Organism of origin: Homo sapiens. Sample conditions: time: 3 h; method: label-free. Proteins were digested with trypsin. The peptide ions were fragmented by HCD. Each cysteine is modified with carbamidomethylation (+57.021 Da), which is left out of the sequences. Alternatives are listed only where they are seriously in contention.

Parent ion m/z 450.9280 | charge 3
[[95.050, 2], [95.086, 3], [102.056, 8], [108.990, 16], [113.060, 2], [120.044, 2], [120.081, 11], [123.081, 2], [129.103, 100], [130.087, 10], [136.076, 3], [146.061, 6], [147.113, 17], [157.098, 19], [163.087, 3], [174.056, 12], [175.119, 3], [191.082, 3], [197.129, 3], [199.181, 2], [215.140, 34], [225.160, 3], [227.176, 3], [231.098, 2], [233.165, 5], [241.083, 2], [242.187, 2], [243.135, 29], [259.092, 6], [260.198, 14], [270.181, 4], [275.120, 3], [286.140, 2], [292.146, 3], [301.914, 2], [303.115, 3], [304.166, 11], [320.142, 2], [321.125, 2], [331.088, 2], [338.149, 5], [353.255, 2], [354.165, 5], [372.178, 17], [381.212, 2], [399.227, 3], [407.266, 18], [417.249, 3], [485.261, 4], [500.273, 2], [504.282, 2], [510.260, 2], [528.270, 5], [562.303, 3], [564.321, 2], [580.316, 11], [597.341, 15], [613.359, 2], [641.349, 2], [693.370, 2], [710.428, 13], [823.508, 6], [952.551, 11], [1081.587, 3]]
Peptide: GVLEELLW[+3.9949]FIK
Match probability: 90%
Elemental formula: C66H103N13O17; Theoretical neutral mass: 1349.7595 Da; Precursor mass error: +2.0 ppm; Intensity explained: 81%; Backbone bonds with an ion: 9 of 10; Species: Homo sapiens; Observed mass: 1349.762 Da; Order not fixed by the main ion series: G1-V2
Peak labels:
[[95.050, 2] <n/a>, [95.086, 3] <n/a>, [102.056, 8] <imm E>, [108.990, 16] <n/a>, [113.060, 2] <n/a>, [120.044, 2] <n/a>, [120.081, 11] <imm F>, [123.081, 2] <n/a>, [129.103, 100] <a2>, [130.087, 10] <y1-NH3>, [136.076, 3] <n/a>, [146.061, 6] <n/a>, [147.113, 17] <y1>, [157.098, 19] <b2>, [163.087, 3] <n/a>, [174.056, 12] <n/a>, [175.119, 3] <n/a>, [191.082, 3] <n/a>, [197.129, 3] <n/a>, [199.181, 2] <internal-LL-CO>, [215.140, 34] <internal-LE-CO>, [225.160, 3] <n/a>, [227.176, 3] <internal-LL>, [231.098, 2] <internal-EE-CO>, [233.165, 5] <n/a>, [241.083, 2] <internal-EE-H2O>, [242.187, 2] <a3>, [243.135, 29] <internal-LE>, [259.092, 6] <internal-EE>, [260.198, 14] <y2>, [270.181, 4] <b3>, [275.120, 3] <n/a>, [286.140, 2] <n/a>, [292.146, 3] <n/a>, [301.914, 2] <n/a>, [303.115, 3] <n/a>, [304.166, 11] <internal-LW[+3.9949]>, [320.142, 2] <n/a>, [321.125, 2] <n/a>, [331.088, 2] <n/a>, [338.149, 5] <internal-W[+3.9949]F>, [353.255, 2] <n/a>, [354.165, 5] <internal-LEE-H2O>, [372.178, 17] <internal-LEE>, [381.212, 2] <b4-H2O>, [399.227, 3] <b4>, [407.266, 18] <y3>, [417.249, 3] <internal-LLW[+3.9949]>, [485.261, 4] <internal-LEEL>, [500.273, 2] <a5>, [504.282, 2] <n/a>, [510.260, 2] <b5-H2O>, [528.270, 5] <b5>, [562.303, 3] <n/a>, [564.321, 2] <internal-LLW[+3.9949]F>, [580.316, 11] <y4-NH3>, [597.341, 15] <y4>, [613.359, 2] <a6>, [641.349, 2] <b6>, [693.370, 2] <n/a>, [710.428, 13] <y5>, [823.508, 6] <y6>, [952.551, 11] <y7>, [1081.587, 3] <y8>]